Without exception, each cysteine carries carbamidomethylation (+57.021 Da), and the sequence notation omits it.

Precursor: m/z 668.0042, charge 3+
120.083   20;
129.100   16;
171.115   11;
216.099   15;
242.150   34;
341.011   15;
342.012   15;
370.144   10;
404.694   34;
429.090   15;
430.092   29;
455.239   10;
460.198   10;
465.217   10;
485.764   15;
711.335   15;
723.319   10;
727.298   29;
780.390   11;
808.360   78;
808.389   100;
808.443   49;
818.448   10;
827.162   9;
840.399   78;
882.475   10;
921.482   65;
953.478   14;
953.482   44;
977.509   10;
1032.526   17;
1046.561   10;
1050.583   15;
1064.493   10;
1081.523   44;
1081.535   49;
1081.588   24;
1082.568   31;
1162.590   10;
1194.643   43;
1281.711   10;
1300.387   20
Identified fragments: y(6) at 711.34; y(7) at 808.39; y(7)++ at 404.69; y(8) at 921.48; y(10) at 1162.59; b(5) at 465.22; b(8) at 840.40; b(9) at 953.48; b(10) at 1081.54; b(11) at 1194.64; int LQ at 242.15; immonium F at 120.08
Best candidate: AANAHDFILQLPNGYETK 90%
Mods: none
Molecular formula: C90H136N24O28
Monoisotopic mass: 2000.9956 Da
Precursor error: -2.4 ppm
Explained intensity: 47%
Order not fixed by the main ion series: A1-H5, D6-I8, N13-K18

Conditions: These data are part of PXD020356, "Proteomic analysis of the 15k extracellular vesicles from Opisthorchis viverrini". The origin of the sample is Opisthorchis viverrini. Sample conditions: material: extracellular vesicles pelleting at 15,000 g (microvesicles); extract: EV cargo (luminal) proteins. The digestion used trypsin. Acquisition instrument: TripleTOF 6600.